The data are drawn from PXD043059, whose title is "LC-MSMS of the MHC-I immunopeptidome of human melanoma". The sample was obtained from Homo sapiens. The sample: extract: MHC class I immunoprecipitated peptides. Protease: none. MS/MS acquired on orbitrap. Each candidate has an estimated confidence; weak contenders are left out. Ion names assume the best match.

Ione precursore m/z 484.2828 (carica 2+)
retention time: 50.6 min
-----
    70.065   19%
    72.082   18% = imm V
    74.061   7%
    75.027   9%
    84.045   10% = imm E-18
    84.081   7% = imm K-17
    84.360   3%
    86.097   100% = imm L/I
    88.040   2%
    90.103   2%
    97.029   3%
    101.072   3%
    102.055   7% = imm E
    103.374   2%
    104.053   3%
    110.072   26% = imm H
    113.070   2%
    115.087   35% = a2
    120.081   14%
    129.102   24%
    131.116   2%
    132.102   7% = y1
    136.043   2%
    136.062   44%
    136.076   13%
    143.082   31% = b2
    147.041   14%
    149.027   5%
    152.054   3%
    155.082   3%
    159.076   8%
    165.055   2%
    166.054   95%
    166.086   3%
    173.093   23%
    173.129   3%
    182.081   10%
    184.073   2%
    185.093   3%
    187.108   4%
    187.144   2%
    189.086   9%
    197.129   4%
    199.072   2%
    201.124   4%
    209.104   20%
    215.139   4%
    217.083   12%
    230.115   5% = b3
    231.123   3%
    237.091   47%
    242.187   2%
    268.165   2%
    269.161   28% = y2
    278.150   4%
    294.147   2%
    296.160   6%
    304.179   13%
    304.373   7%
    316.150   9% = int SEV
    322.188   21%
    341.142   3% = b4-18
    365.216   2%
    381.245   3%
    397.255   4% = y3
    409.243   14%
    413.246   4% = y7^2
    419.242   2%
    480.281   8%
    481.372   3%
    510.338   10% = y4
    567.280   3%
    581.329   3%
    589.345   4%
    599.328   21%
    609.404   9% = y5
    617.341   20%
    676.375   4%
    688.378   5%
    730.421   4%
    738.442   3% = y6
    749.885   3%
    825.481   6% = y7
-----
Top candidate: AASEVLKHL (almost certain)
Formula: C43H74N12O13 | Error: +1.3 ppm | Matched intensity: 35% | Cleavages seen: 7 of 8 | Protein match: Anaphase-promoting complex subunit 5 (ANAPC5, Q9UJX4) | Protein positions: 485-493 | Species: Homo sapiens